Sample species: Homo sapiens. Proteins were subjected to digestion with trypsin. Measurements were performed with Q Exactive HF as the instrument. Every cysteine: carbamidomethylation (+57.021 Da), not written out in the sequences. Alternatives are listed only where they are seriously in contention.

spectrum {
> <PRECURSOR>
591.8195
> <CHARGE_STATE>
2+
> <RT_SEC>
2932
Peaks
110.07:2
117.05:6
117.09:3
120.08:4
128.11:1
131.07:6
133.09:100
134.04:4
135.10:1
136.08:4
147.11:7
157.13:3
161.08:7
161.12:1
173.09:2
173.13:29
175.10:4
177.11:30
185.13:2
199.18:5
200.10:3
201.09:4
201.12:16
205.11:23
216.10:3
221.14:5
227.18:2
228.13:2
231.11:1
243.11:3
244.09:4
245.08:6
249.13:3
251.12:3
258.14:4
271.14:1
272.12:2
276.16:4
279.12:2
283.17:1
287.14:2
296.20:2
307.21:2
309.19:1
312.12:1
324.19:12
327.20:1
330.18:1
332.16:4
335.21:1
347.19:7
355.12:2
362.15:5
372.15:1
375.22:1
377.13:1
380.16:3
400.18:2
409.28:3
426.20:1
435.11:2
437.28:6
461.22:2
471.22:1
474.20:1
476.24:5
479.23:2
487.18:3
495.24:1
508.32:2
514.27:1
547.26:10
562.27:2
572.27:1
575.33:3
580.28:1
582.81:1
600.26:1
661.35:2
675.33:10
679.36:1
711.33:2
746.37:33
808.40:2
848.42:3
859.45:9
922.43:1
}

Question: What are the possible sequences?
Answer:
* [-17.0265]-QVLLAQAEAEK | confident, 99%

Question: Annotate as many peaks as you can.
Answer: 147.11 [y1 +K]; 276.16 [y2 +E]; 347.19 [y3 +A]; 476.24 [y4 +E]; 675.33 [y6 +QA]; 746.37 [y7 +A]; 859.45 [y8 +L]; 324.19 [b3 +[-17.0265]-QVL]; 437.28 [b4 +L]; 508.32 [b5 +A]; 258.14 [y2-H2O]; 296.20 [a3]; 409.28 [a4]; 271.14 [int(AQA)]; 272.12 [int(AEA)]; 400.18 [int(AQAE)]
Further peaks fit a co-eluting peptide: SIMFTVQNED, charge 2, m/z 592.27; its peaks: 134.04 [y1]; 201.12 [b2]; 332.16 [b3]; 377.13 [y3]; 479.23 [b4]; 580.28 [b5]